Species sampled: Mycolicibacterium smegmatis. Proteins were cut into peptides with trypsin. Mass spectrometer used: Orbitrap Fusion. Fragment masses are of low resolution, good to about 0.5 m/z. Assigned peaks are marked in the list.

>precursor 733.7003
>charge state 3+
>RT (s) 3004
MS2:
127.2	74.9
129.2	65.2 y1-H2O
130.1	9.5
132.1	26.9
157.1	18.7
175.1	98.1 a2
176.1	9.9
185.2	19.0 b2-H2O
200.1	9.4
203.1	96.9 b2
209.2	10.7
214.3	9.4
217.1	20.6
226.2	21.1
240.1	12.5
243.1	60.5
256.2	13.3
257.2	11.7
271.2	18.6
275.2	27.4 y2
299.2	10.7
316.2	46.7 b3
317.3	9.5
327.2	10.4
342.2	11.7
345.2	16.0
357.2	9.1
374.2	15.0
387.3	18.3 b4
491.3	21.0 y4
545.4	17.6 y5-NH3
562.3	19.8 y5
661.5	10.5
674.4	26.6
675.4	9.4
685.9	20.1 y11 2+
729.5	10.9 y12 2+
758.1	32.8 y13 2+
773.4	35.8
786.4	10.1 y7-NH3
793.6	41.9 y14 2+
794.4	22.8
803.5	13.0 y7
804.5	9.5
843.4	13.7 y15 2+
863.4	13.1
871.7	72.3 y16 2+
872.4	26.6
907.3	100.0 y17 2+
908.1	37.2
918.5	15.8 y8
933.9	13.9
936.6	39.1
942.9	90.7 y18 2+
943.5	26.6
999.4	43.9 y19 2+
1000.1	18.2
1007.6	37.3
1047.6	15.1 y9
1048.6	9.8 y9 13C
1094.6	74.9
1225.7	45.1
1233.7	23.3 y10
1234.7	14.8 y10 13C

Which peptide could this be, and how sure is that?
AMIAAGVAGSHWEDQLASEKK (prob. 99%)

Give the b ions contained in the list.
b2, b3 and b4.